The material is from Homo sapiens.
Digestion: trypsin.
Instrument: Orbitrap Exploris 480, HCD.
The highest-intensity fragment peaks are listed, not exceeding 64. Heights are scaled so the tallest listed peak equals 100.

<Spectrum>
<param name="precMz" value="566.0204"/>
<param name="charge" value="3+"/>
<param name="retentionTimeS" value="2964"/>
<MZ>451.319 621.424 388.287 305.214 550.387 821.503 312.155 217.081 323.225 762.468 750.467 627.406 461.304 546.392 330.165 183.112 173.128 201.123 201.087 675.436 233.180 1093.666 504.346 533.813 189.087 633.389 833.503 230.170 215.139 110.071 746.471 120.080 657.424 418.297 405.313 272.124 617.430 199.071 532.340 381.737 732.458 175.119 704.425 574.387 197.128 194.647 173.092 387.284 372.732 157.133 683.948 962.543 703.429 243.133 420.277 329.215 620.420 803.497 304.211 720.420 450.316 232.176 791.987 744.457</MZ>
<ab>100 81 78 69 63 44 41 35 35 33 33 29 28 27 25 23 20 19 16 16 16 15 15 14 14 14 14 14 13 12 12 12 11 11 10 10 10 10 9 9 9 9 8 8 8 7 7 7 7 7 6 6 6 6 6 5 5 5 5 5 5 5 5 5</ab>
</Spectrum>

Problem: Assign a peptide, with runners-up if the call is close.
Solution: ISELK[TMTpro]AEAVK[TMTpro]
P(correct): 0.99

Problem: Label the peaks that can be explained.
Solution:
int(AE-CO): 173.09
a2: 173.13
b2-H2O: 183.11
int(SE-CO): 189.09
int(SE-H2O): 199.07
int(AE): 201.09
b2: 201.12
int(EL-CO): 215.14
int(SE): 217.08
int(EL): 243.13
int(AEA): 272.12
whole tag: 305.21
b3-H2O: 312.16
b3: 330.17
y1: 451.32
int(K[TMTpro]A): 504.35
int(LK[TMTpro]): 546.39
y2: 550.39
int(LK[TMTpro]A): 617.43
y3: 621.42
y6²⁺: 627.41
int(K[TMTpro]AE): 633.39
y7-NH3²⁺: 675.44
y7²⁺: 683.95
int(K[TMTpro]AEA): 704.43
y4-H2O: 732.46
int(ELK[TMTpro]A): 746.47
y4: 750.47
int(SELK[TMTpro]): 762.47
y9²⁺: 791.99
y5-H2O: 803.50
y5: 821.50

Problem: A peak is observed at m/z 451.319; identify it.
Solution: Ion: y1. m/z: 451.319. Corresponds to the last residue (K), charge 1+.

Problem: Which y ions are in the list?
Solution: y1, y2, y3, y4, y5, y6, y7 and y9.

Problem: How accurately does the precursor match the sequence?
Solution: The mass error is -2.0 ppm, as the calculated m/z is 566.0215.